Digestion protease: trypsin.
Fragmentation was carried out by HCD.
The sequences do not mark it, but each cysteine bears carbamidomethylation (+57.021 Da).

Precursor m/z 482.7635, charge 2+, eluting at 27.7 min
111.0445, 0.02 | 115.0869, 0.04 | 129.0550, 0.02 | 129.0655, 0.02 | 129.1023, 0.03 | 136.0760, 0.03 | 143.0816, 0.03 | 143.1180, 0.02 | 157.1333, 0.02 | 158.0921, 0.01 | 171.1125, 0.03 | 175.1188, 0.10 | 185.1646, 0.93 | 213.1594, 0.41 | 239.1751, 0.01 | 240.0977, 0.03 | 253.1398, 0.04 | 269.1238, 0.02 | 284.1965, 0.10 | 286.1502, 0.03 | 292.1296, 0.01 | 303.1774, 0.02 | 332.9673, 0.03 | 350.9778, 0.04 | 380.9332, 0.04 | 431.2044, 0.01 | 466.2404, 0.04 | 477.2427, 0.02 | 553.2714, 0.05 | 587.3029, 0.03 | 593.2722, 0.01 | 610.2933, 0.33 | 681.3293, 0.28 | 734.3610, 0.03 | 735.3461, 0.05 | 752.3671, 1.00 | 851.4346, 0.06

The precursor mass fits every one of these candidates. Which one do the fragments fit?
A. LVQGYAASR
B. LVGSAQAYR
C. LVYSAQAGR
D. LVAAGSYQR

The answer is LVAAGSYQR, option D. Matched ions (b and y): 4 for A, 4 for B, 5 for C and 10 for D.

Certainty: very strong
Peak assignments:
mz,ion
175.1188,y1
303.1774,y2
466.2404,y3
553.2714,y4
610.2933,y5
681.3293,y6
752.3671,y7
851.4346,y8
213.1594,b2
284.1965,b3
158.0921,y1-NH3
286.1502,y2-NH3
593.2722,y5-NH3
734.3610,y7-H2O
735.3461,y7-NH3
185.1646,a2
115.0869,internal-AA-CO
129.0655,internal-AG
143.0816,internal-AA
143.1180,internal-VA-CO
171.1125,internal-VA
292.1296,internal-YQ
136.0760,immonium Y